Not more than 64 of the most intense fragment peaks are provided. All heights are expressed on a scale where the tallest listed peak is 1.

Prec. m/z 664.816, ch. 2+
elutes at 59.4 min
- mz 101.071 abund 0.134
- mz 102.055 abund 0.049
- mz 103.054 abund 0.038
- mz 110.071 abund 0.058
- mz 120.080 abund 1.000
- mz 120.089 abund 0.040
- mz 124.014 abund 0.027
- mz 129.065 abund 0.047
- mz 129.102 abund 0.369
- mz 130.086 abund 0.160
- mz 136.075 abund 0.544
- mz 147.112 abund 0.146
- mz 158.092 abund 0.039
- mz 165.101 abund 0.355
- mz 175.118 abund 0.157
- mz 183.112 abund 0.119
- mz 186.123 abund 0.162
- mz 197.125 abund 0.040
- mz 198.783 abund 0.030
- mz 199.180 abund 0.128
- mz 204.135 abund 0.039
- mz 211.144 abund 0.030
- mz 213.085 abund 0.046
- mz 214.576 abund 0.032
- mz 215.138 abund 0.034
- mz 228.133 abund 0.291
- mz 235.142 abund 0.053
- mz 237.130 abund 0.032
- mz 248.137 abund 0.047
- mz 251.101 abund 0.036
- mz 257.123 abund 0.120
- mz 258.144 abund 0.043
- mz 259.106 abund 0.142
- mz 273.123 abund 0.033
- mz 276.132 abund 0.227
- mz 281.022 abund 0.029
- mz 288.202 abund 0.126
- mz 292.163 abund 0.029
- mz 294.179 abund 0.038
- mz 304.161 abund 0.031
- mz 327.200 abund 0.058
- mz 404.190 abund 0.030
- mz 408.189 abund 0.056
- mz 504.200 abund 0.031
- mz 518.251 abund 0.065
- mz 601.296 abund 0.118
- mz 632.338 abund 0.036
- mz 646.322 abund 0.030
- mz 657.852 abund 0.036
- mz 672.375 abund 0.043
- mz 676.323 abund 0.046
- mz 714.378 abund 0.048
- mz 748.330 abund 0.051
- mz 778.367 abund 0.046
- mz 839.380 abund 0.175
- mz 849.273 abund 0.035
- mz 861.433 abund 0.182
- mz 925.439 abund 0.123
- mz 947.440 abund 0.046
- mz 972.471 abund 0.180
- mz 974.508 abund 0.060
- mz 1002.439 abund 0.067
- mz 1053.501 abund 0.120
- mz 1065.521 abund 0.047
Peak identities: 101.071 imm Q, 102.055 imm E, 120.080 imm F, 129.102 y(1)-H2O, 130.086 y(1)-NH3, 147.112 y(1), 248.137 a(2), 258.144 y(2)-NH3, 259.106 b(2)-NH3, 276.132 b(2), 404.190 b(3), 518.251 y(4), 646.322 b(5)-H2O, 714.378 y(6)-CH4SO, 778.367 y(6), 925.439 b(7), 1053.501 y(8)
Call: FQQFLM(+15.99)NEQK
Match probability: 0.99
Theoretical neutral mass: 1327.6231 Da | Organism: Mytilus edulis | Residues the ladder does not order: F1-Q2, L5-M6, E8-Q9

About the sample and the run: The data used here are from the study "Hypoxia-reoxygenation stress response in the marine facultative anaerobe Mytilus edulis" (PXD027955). Species of origin: Mytilus edulis. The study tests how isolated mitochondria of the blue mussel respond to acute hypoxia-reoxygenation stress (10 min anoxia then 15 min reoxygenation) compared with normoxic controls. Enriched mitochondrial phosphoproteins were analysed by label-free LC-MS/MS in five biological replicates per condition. Sample conditions: material: digestive gland mitochondria; extract: phosphoprotein enrichment; treatment: normoxic control. Digestion: trypsin. The mass spectrometer used for acquisition was Q Exactive.